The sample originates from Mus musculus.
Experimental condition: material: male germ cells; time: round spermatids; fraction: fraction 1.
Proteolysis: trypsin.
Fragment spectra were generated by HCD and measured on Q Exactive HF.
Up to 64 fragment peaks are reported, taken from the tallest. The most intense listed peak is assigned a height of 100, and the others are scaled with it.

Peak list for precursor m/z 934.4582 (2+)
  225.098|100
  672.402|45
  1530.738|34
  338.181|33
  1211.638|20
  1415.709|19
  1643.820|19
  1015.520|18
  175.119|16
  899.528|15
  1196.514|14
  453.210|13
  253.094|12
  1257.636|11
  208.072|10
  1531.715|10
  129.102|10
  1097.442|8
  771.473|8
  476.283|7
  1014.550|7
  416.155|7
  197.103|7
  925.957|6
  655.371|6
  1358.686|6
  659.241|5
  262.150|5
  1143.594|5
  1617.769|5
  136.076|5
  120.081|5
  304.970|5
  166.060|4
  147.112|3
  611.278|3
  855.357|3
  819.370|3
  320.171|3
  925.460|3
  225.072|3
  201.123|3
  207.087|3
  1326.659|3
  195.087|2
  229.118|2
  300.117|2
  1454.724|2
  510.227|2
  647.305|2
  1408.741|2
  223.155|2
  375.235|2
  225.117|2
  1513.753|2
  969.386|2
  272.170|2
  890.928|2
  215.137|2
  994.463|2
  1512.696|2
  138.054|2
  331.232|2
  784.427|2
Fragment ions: 175.12 [y1] | 197.10 [a2] | 201.12 [int(VT)] | 207.09 [b2-H2O] | 215.14 [int(TL)] | 225.10 [b2] | 229.12 [int(ID)] | 262.15 [y2] | 320.17 [b3-H2O] | 338.18 [b3] | 375.24 [y3] | 453.21 [b4] | 476.28 [y4] | 510.23 [b5] | 611.28 [b6] | 655.37 [y6-NH3] | 672.40 [y6] | 771.47 [y7] | 899.53 [y8] | 925.46 [precursor-H2O++] | 925.96 [precursor-NH3++] | 969.39 [b9] | 1014.55 [y9] | 1097.44 [b10] | 1143.59 [y10] | 1196.51 [b11] | 1257.64 [y11] | 1358.69 [y12] | 1415.71 [y13] | 1530.74 [y14] | 1643.82 [y15]
Match: SHIDGTNEDQVPVTLSR
Reliability: 0.99
Molecular formula: C77H126N24O30 | Calculated mass: 1866.9072 Da | Error: -2.8 ppm | Explained intensity: 71% | From protein: Spermatogenesis associated 31 subfamily D, member 1D (Spata31d1d, E9Q5W2) | Protein positions: 715-731 | Organism: Mus musculus | Observed mass: 1866.902 Da | Order taken from the database: S1-H2, P12-V13